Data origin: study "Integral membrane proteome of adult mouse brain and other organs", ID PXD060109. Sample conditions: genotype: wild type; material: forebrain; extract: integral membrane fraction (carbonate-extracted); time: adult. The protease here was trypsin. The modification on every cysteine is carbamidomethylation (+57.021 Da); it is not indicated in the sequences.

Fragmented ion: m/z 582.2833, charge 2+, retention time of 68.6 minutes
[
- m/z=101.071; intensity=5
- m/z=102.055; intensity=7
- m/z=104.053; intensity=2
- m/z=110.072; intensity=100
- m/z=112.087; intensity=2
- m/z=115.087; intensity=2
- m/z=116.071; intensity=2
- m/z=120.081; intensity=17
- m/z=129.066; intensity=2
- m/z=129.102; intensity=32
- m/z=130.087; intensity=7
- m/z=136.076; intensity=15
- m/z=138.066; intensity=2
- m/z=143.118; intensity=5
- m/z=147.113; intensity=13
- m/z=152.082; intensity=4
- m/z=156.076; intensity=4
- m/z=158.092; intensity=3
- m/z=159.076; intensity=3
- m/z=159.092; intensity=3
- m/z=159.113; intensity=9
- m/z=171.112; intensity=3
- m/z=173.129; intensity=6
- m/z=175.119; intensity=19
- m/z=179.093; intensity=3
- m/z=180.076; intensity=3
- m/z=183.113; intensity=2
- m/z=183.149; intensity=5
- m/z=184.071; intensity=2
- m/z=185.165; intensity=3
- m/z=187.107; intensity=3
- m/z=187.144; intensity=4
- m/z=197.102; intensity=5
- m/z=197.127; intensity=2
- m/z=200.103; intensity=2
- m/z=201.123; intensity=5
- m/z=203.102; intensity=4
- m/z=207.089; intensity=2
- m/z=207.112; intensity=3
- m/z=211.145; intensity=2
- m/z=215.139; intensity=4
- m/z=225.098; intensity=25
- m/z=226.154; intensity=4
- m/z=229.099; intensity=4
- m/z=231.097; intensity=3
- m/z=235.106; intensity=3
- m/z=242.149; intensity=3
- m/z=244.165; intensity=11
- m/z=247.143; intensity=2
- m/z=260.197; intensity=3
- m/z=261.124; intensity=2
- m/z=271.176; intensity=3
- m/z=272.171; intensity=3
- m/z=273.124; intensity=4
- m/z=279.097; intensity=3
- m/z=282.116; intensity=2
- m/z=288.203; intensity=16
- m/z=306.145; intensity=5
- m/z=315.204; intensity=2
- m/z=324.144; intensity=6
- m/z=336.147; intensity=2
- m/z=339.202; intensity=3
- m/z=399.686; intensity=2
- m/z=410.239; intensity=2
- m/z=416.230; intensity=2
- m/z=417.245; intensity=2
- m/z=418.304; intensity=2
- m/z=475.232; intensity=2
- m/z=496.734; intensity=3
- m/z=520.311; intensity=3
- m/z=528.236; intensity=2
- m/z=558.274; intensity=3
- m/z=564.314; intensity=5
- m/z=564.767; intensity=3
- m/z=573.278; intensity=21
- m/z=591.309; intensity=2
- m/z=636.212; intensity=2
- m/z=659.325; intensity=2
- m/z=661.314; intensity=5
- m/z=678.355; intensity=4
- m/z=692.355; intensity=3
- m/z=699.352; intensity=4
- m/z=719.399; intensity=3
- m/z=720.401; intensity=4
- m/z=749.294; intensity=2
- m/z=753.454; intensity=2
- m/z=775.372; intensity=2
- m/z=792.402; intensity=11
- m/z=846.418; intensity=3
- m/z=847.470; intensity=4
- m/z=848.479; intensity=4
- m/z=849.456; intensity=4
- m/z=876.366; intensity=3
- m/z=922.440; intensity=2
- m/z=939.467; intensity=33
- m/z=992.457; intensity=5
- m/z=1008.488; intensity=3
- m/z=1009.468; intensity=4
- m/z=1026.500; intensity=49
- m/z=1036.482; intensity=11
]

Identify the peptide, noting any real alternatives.
HSFNNFELR
Estimated confidence: confident, 99%
Alternative assignments: none found

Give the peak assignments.
102.055 immonium E; 110.072 immonium H; 112.087 immonium R-NH3; 120.081 immonium F; 158.092 y1-NH3; 175.119 y1; 197.102 a2; 207.089 b2-H2O; 207.112 int(SF-CO); 225.098 b2; 235.106 int(SF); 271.176 y2-NH3; 288.203 y2; 417.245 y3; 564.314 y4; 573.278 precursor-H2O^2; 678.355 y5; 775.372 y6-NH3; 792.402 y6; 876.366 b7; 922.440 y7-NH3; 939.467 y7; 1008.488 y8-H2O; 1009.468 y8-NH3; 1026.500 y8

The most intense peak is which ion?
m/z 110.072 represents immonium H, namely the immonium ion of histidine.